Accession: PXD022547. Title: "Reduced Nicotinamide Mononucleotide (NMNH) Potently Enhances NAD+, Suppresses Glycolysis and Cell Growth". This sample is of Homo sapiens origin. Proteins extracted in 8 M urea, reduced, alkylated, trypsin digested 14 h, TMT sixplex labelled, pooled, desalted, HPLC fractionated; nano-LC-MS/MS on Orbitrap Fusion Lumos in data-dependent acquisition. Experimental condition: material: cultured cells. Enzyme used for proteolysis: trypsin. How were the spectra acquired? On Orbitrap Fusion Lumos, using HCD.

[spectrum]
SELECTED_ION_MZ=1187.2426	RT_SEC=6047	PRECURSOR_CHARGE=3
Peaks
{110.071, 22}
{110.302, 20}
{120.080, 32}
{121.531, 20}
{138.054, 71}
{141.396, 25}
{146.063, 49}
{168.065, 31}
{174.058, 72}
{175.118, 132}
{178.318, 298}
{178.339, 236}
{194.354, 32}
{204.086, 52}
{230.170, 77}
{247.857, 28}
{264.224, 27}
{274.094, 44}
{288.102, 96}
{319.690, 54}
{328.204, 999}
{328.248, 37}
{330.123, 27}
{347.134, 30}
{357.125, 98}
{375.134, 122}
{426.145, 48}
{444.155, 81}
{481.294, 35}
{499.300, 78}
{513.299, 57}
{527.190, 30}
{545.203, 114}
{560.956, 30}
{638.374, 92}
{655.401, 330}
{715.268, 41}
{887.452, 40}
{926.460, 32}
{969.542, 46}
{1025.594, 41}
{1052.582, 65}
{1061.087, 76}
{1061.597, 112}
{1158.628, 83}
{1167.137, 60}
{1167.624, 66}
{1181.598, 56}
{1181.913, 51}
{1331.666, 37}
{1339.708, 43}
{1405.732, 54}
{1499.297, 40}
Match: [+42.0106]-MNSSTSTMSEEPDALSVVNQLRDLAADPLNRR
P(correct): 0.90
Modified residues: acetylation on the N-terminus | Formula: C145H243N45O55S2 | Theoretical neutral mass: 3558.7043 Da | Error: +0.5 ppm | Intensity explained: 61% | Backbone bonds with an ion: 9 of 31 | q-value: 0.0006 | Protein match: Armadillo repeat-containing protein 1 (ARMC1, Q9NVT9) | Taxon: Homo sapiens | Observed mass: 3558.706 Da | Residues whose order the peaks leave open: S4-M8, S9-E11, P12-D13, A14-D23, L24-D27, P28-R31
Identified fragments: 175.118 [y1 +R], 655.401 [y5], 328.204 [y5^2], 1025.594 [y9], 513.299 [y9^2], 1061.087 [y19^2], 1167.137 [y21^2 +PD], 1339.708 [y24^2 +SEE], 174.058 [b1 +[+42.0106]-M], 288.102 [b2 +N], 375.134 [b3 +S], 638.374 [y5-NH3], 319.690 [y5-NH3^2], 1052.582 [y19-NH3^2], 1158.628 [y21-NH3^2], 357.125 [b3-H2O], 444.155 [b4-H2O], 545.203 [b5-H2O], 146.063 [a1], 347.134 [a3], 1061.597 [y19^2+i]